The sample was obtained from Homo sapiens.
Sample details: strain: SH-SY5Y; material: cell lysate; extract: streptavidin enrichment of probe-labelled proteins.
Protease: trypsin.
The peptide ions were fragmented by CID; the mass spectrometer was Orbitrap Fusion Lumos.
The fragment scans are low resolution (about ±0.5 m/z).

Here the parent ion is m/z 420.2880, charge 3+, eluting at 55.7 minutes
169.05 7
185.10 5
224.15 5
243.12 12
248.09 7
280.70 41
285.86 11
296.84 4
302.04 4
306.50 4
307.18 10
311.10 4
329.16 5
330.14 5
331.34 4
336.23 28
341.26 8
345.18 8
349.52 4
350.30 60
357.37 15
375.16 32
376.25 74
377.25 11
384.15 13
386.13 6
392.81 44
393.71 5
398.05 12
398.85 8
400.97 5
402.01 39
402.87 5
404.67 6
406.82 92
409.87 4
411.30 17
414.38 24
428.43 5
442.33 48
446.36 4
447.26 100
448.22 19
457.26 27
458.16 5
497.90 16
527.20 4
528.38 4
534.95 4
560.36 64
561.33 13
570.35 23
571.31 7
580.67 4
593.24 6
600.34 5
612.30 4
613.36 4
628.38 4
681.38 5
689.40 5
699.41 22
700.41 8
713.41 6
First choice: VK[TMT6plex]LELAK[TMT6plex] - 0.99
Modifications: a TMT 6/10/11-plex tag on K2 and a TMT 6/10/11-plex tag on K7
Monoisotopic mass: 1257.8426 Da
Precursor mass error: -0.3 ppm
Explained intensity: 68%
Backbone bonds with an ion: 5 of 6
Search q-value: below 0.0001
Order not fixed by the main ion series: V1-K2
Explained peaks: {"280.70": "y(3)^2", "285.86": "b(3)^2", "336.23": "y(4)-18^2", "345.18": "y(4)^2", "350.30": "b(4)^2", "376.25": "y(1)", "377.25": "y(1) isotope", "402.01": "y(5)^2", "406.82": "b(5)^2", "414.38": "prec-18^3", "442.33": "b(6)^2", "447.26": "y(2)", "448.22": "y(2) isotope", "457.26": "b(2)", "458.16": "b(2) isotope", "560.36": "y(3)", "561.33": "y(3) isotope", "570.35": "b(3)", "681.38": "b(4)-18", "689.40": "y(4)", "699.41": "b(4)", "700.41": "b(4) isotope"}